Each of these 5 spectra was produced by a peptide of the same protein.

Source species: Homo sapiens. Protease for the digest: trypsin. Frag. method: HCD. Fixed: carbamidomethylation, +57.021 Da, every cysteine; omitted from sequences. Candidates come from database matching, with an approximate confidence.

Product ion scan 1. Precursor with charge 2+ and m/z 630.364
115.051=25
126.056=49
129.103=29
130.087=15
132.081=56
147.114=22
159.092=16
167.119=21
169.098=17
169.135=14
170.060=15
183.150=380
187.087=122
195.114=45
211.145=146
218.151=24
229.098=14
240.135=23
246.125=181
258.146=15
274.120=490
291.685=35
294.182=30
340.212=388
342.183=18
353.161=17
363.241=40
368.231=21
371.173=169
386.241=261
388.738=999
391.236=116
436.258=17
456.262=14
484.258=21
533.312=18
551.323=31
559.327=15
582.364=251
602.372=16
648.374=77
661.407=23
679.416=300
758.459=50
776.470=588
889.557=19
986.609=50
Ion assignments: y1 147.114; y2 218.151; y4 386.241; y6 582.364; y6++ 291.685; y7 679.416; y7++ 340.212; y8 776.470; y8++ 388.738; y9 889.557; y10 986.609; b2 274.120; b3 371.173; b4 484.258; y1-H2O 129.103; y1-NH3 130.087; y4-H2O 368.231; b3-H2O 353.161; a2 246.125; a4 456.262; internal PP-CO 167.119; internal PA 169.098; internal PI-CO 183.150; internal PP 195.114; internal PI 211.145; internal PAA 240.135; internal PPV 294.182; internal PPPV 391.236; internal PVPAA 436.258; internal PPVPAA 533.312; internal PPPVPA 559.327; imm. W 159.092
Hits: {"SWPIPPPVPAAK": "99%"}

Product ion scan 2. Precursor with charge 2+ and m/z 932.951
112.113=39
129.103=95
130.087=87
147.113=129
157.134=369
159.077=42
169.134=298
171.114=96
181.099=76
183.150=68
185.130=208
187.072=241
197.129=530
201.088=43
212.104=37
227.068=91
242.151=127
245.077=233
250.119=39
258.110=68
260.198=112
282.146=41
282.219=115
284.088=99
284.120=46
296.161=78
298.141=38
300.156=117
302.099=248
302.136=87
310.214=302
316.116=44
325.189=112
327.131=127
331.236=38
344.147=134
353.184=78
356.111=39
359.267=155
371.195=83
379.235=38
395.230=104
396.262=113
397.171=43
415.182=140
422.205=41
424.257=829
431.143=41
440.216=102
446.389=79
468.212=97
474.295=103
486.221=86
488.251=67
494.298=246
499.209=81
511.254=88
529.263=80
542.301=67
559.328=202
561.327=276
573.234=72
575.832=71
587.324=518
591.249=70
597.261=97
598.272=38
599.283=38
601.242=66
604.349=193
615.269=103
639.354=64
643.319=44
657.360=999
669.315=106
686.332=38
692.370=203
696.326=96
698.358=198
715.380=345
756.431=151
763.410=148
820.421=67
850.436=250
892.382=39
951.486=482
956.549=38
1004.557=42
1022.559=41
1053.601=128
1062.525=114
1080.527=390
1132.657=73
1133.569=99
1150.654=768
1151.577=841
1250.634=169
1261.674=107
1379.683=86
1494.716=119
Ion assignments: y1 147.113; y2 260.198; y3 359.267; y4 474.295; y5 561.327; y6 692.370; y7 763.410; y8 850.436; y9 951.486; y10 1080.527; y11 1151.577; y12 1250.634; y13 1379.683; y14 1494.716; b2 185.130; b3 242.151; b4 371.195; b5 486.221; b6 615.269; y1-H2O 129.103; y1-NH3 130.087; y10-H2O 1062.525; y11-H2O 1133.569; b4-H2O 353.184; b5-H2O 468.212; b6-H2O 597.261; b7-H2O 696.326; a2 157.134; internal LGE-H2O 282.146; internal GED-H2O 284.088; internal LGE 300.156; internal GED 302.099; internal AET 302.136; internal DQ(deam)V 344.147; internal LGED 415.182; internal GEDQ(deam) 431.143
Hits: {"ALGEDQ(deam)VAETSAMSDVLK": "99%"}

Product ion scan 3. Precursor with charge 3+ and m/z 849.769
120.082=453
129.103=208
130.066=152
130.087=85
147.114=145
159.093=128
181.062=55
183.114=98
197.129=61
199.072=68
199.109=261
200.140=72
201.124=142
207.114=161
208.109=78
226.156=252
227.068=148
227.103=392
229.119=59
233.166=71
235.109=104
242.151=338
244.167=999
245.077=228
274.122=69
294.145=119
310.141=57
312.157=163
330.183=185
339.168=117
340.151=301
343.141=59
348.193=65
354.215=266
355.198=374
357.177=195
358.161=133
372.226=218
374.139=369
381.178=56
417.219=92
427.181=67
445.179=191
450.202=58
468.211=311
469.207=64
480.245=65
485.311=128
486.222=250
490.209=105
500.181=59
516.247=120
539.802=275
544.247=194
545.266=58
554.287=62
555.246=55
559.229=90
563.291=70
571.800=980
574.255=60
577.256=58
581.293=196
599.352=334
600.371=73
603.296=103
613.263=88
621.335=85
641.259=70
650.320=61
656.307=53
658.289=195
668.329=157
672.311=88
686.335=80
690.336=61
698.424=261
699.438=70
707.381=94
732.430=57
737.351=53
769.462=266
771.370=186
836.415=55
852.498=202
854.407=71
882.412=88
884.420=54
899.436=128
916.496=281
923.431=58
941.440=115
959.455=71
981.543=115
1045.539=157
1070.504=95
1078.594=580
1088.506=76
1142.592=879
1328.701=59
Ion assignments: y1 147.114; y2 244.167; y3 372.226; y4 485.311; y5 599.352; y6 698.424; y7 769.462; y8 916.496; y9 1045.539; y10 1142.592; y10++ 571.800; y11++ 621.335; y12 1328.701; b2 245.077; b3 358.161; b4 486.222; b6 686.335; b8 959.455; y1-H2O 129.103; y1-NH3 130.087; y2-H2O 226.156; y3-H2O 354.215; y3-NH3 355.198; y8-CH4SO 852.498; y9-CH4SO 981.543; y10-CH4SO 1078.594; y10-CH4SO++ 539.802; y10-NH3++ 563.291; b2-H2O 227.068; b3-H2O 340.151; b4-H2O 468.211; b5-H2O 581.293; b6-H2O 668.329; b7-H2O 854.407; b8-H2O 941.440; b9-H2O 1088.506; internal IS-H2O 183.114; internal VP 197.129; internal PE-CO 199.109; internal IS 201.124; internal SF-CO 207.114; internal PE 227.103; internal DL 229.119; internal SF 235.109; internal LQ 242.151; internal SW 274.122; internal SFI-H2O 330.183; internal SFI 348.193; internal DLQ 357.177; internal PEM(ox) 374.139; internal PEM(ox)A 445.179; internal PEM(ox)AV 544.247; internal PEM(ox)AVN 658.289; imm. F 120.082; imm. W 159.093
Hits: {"EDLQISWSFISVPEM(ox)AVNIQPK": "99%"}

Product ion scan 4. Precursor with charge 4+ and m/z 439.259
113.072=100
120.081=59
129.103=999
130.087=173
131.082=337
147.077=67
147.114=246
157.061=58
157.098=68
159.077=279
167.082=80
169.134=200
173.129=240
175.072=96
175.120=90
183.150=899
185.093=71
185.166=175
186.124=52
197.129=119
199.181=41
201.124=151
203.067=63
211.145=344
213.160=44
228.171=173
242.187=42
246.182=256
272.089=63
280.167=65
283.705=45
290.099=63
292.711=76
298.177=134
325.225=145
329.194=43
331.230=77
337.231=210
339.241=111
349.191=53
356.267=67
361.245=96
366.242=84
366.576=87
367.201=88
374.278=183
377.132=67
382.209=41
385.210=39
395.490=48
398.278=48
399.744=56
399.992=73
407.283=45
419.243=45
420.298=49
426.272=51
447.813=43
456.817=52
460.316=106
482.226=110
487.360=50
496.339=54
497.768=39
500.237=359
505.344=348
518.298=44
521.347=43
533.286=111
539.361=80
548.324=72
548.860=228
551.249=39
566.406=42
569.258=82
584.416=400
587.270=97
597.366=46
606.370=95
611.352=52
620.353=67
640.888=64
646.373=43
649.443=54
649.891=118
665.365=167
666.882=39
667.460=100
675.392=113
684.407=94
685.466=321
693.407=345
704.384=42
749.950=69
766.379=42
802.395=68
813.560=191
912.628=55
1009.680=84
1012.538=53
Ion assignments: y1 147.114; y2 246.182; y3 374.278; y4 487.360; y5 584.416; y5++ 292.711; y6 685.466; y7 813.560; y7++ 407.283; y8 912.628; y8++ 456.817; y9 1009.680; y9++ 505.344; y9+++ 337.231; y10++ 548.860; y10+++ 366.242; y11++ 606.370; y12++ 649.891; y13++ 693.407; y14++ 749.950; y15++++ 399.744; b2 159.077; y1-H2O 129.103; y1-NH3 130.087; y2-H2O 228.171; y3-H2O 356.267; y7-H2O++ 398.278; y8-H2O++ 447.813; y9-H2O++ 496.339; y11-H2O++ 597.366; y12-H2O++ 640.888; y13-H2O++ 684.407; a2 131.082; internal SSD-H2O 272.089; internal SPL-H2O 280.167; internal SSD 290.099; internal SPL 298.177; internal PVK 325.225; internal PIK 339.241; internal SSDS 377.132; internal SPLS 385.210; internal PVKT 426.272; internal PLSSD 500.237; internal PLSSDS 587.270; y10+++ iso1 366.576; y15++++ iso1 399.992
Hits: {"ASPLSSDSPVKTPIKVK": "99%"}

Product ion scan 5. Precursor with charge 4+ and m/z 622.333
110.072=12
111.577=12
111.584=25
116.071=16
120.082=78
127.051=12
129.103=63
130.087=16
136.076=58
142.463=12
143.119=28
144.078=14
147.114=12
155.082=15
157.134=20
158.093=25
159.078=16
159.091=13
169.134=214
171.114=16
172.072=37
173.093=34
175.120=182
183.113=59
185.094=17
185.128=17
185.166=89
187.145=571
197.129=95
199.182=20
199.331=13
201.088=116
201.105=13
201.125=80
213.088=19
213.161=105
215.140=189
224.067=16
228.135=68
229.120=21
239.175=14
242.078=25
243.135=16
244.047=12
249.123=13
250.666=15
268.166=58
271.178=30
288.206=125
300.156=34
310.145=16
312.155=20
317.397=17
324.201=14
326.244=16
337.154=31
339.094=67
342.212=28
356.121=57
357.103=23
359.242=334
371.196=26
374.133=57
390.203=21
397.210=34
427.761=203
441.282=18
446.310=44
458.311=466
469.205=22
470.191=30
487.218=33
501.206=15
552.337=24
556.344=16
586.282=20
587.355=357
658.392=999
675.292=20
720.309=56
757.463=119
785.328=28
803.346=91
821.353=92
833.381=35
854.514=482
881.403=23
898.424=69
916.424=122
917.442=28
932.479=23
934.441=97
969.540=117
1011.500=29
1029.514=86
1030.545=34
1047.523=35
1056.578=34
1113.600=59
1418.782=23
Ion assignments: y1 175.120; y2 288.206; y3 359.242; y4 458.311; y5 587.355; y6 658.392; y7 757.463; y8 854.514; y8++ 427.761; y9 969.540; y10 1056.578; y11 1113.600; b2 215.140; b8 821.353; b9 934.441; b10 1047.523; y1-NH3 158.093; y2-NH3 271.178; y3-NH3 342.212; y4-NH3 441.282; b2-H2O 197.129; b4-H2O 371.196; b8-H2O 803.346; b9-H2O 916.424; b10-H2O 1029.514; a2 187.145; internal VA-CO 143.119; internal NG-CO 144.078; internal AI-CO 157.134; internal VA 171.114; internal NG 172.072; internal AE-CO 173.093; internal LS-H2O 183.113; internal DP-CO 185.094; internal AI 185.128; internal LV-CO 185.166; internal AE 201.088; internal LS 201.125; internal DP 213.088; internal LV 213.161; internal LN 228.135; internal EV 229.120; internal EL 243.135; internal PVA 268.166; internal VAE 300.156; internal DPV 312.155; internal LLV 326.244; internal NGSD 374.133; internal PVAE 397.210
Hits: {"TLSSSDTELLVLNGSDPVAEVAIR": "99%"}

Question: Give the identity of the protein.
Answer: C2 domain-containing protein 2 (C2CD2, Q9Y426).

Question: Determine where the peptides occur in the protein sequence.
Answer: EDLQISWSFISVPEMAVNIQPK (174-195), ALGEDQVAETSAMSDVLK (196-213), SWPIPPPVPAAK (392-403), ASPLSSDSPVKTPIKVK (434-450), TLSSSDTELLVLNGSDPVAEVAIR (471-494).

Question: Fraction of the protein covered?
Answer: Of 696 residues, they cover 93 (13%).